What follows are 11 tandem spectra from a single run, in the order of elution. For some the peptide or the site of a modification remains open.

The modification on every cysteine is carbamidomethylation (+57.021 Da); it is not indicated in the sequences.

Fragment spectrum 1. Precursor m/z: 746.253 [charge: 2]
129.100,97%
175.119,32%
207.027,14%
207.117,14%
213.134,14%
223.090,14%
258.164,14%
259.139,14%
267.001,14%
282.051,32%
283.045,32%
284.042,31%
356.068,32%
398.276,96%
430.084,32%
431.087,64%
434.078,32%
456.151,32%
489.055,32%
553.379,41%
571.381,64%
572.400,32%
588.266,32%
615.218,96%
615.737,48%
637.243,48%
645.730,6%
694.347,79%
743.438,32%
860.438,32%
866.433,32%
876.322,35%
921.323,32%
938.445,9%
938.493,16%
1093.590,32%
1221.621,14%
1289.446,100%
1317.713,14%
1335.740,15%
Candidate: unidentified

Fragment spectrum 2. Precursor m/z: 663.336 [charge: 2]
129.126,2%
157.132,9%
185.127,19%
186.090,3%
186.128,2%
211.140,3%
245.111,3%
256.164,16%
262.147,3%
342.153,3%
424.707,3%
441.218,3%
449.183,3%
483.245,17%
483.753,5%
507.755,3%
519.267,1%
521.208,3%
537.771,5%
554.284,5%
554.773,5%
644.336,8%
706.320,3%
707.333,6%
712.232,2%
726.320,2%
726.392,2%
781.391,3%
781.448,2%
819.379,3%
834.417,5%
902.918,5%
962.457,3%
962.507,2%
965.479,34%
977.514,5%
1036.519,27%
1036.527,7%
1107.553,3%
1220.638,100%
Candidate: not identified

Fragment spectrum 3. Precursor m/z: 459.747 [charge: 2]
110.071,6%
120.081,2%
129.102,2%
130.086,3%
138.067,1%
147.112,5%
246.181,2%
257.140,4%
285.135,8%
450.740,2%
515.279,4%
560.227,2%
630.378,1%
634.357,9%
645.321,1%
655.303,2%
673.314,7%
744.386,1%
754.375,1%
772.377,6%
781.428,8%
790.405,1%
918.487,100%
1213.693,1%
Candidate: HFGMSLVK - probable, 95%
Fragment annotation: {"918.487": "precursor", "634.357": "y6", "781.428": "y7", "285.135": "b2", "673.314": "b6", "110.071": "imm(H)", "772.377": "b7", "147.112": "y1", "257.140": "a2", "130.086": "y1-NH3", "129.102": "y1-H2O", "560.227": "b5", "655.303": "b6-H2O", "246.181": "y2", "450.740": "precursor-H2O^2+", "120.081": "imm(F)", "754.375": "b7-H2O", "645.321": "a6", "744.386": "a7"}

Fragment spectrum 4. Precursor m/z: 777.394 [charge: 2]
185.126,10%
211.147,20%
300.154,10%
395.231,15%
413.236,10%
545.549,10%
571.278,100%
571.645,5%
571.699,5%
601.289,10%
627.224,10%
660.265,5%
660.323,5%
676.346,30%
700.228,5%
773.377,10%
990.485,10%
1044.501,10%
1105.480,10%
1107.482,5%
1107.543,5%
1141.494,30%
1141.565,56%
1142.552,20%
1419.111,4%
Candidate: TTPIPPDTEELGQR - probable, 90%
Fragment annotation: {"571.278": "y10^2+", "1141.565": "y10", "676.346": "y12^2+", "395.231": "b4-H2O", "300.154": "b3", "413.236": "b4", "1044.501": "y9"}

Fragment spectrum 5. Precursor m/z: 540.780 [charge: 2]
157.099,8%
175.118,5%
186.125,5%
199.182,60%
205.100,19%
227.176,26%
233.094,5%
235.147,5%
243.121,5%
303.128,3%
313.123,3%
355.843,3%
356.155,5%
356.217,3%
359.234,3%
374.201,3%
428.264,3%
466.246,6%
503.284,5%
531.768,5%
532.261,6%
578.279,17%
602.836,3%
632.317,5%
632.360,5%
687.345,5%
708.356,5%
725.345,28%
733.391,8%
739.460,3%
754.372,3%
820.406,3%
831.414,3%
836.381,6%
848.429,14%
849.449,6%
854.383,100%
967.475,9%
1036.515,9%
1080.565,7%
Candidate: LIEFTDSQK - possible, 60%
Fragment annotation: {"854.383": "y7", "199.182": "a2", "725.345": "y6", "227.176": "b2", "578.279": "y5", "967.475": "y8", "532.261": "precursor-NH3^2+", "836.381": "y7-H2O", "503.284": "b4", "531.768": "precursor-H2O^2+", "356.217": "b3"}

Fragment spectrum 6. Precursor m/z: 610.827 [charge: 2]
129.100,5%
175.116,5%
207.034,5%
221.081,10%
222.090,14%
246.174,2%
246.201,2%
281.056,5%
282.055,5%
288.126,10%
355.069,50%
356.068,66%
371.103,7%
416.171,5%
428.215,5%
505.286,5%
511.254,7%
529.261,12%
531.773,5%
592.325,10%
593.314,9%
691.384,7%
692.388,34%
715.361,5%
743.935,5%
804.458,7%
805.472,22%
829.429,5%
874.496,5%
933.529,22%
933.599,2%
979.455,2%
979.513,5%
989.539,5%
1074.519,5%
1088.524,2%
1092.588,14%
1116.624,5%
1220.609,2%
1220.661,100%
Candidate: unknown

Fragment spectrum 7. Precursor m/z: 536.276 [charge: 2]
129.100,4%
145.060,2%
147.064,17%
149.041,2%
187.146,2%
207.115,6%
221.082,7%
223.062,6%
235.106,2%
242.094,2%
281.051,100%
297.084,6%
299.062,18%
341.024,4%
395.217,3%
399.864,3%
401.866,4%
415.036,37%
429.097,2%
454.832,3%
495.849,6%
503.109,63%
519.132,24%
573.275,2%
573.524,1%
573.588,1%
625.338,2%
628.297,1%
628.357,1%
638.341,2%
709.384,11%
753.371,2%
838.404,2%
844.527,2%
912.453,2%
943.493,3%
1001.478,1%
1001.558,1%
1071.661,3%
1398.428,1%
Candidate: AGSFASFGLSK - likely, 70%
Fragment annotation: {"709.384": "y7", "943.493": "y9", "638.341": "y6", "838.404": "b9"}

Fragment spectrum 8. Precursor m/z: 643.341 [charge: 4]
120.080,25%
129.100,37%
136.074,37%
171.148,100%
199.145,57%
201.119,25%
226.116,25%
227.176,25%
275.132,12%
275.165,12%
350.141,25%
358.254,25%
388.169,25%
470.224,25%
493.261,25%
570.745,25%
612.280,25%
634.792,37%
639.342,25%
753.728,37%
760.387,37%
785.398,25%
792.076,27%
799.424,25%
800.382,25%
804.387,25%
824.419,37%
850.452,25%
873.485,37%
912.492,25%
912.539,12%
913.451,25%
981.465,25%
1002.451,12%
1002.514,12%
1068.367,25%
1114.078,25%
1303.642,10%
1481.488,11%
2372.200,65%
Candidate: unassigned

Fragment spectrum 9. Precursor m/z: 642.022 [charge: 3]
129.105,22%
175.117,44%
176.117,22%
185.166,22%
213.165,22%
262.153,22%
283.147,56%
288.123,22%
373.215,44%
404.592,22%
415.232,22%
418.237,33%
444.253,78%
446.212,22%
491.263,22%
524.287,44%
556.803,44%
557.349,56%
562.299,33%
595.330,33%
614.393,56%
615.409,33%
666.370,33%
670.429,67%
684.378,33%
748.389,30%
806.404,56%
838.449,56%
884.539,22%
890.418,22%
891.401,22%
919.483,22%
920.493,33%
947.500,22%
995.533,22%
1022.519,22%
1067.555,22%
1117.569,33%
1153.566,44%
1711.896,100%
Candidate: VLTTIDKLDSATAAYVSR - likely, 80%
Fragment annotation: {"1711.896": "y16", "838.449": "y8", "175.117": "y1", "524.287": "y4", "1153.566": "y11", "595.330": "y5", "666.370": "y6", "185.166": "a2", "262.153": "y2", "884.539": "b8"}

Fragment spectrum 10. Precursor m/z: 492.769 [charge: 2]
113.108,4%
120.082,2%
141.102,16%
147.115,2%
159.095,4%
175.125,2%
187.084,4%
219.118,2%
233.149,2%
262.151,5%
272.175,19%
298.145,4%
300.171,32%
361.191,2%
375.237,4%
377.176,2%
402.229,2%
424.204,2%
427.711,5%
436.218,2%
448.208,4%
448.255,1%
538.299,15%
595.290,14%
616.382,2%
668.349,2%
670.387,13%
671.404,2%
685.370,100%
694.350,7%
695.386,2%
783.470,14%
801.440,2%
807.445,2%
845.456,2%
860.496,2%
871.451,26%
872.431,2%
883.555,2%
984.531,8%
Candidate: IWFYISR - probable, 90%
Fragment annotation: {"685.370": "y5", "300.171": "b2", "871.451": "y6", "272.175": "a2", "538.299": "y4", "984.531": "precursor", "262.151": "y2", "427.711": "y6-NH3^2+", "375.237": "y3", "120.082": "imm(F)", "436.218": "y6^2+", "668.349": "y5-NH3"}
Probable second peptide in the scan: TRIDAILVFADSR/3 at m/z 492.94, with y3 377.176, b6 670.387, y6 694.350, b7 783.470

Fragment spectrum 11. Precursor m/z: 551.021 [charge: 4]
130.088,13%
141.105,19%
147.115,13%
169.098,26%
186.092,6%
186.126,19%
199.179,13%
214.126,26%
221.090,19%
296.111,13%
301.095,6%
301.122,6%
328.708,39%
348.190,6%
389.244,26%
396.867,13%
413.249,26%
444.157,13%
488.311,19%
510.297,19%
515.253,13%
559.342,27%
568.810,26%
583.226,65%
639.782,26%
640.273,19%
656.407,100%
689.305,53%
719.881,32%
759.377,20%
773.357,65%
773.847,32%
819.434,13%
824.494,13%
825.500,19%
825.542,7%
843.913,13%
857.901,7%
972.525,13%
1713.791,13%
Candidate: no peptide assigned

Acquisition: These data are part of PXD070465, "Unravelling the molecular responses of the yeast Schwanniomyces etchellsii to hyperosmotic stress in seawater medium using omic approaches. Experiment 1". Schwanniomyces etchellsii was grown in freshwater-based (YPD) or seawater-based (SW-YPD) medium and sampled at different growth stages. Proteomes were compared to find molecular features behind its halotolerance. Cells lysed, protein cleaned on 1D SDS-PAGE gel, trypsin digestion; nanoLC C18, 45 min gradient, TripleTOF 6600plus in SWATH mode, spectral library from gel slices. The proteins were cleaved with trypsin. Data were collected on TripleTOF 6600+.